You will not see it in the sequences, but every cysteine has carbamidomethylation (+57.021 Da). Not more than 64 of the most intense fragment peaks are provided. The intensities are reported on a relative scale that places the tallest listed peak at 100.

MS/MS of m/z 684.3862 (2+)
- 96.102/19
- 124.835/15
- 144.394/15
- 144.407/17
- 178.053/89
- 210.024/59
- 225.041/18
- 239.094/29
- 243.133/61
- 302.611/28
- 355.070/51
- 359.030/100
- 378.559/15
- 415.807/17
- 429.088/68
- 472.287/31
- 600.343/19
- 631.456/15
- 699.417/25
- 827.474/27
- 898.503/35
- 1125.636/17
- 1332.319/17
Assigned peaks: 472.287 = y4 | 600.343 = y5 | 699.417 = y6 | 827.474 = y7 | 898.503 = y8 | 1125.636 = y10 | 243.133 = b2
Rank 1: LEVQAQVQPVTR
Probability: 0.99
PTMs: none | Elemental formula: C59H102N18O19 | Bonds covered: 6 of 11 | Neutral mass: 1366.758 Da | Order not fixed by the main ion series: L1-E2, V3-Q4, P9-R12

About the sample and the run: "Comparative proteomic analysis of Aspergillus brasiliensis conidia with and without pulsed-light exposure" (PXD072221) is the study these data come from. Biological source: Aspergillus brasiliensis CBS 101740. Conditions of this sample: strain: CBS 101740; material: conidia; treatment: pulsed light; dose: 1.24 J/cm2. For digestion, trypsin was used. Analysis was carried out on Q Exactive HF.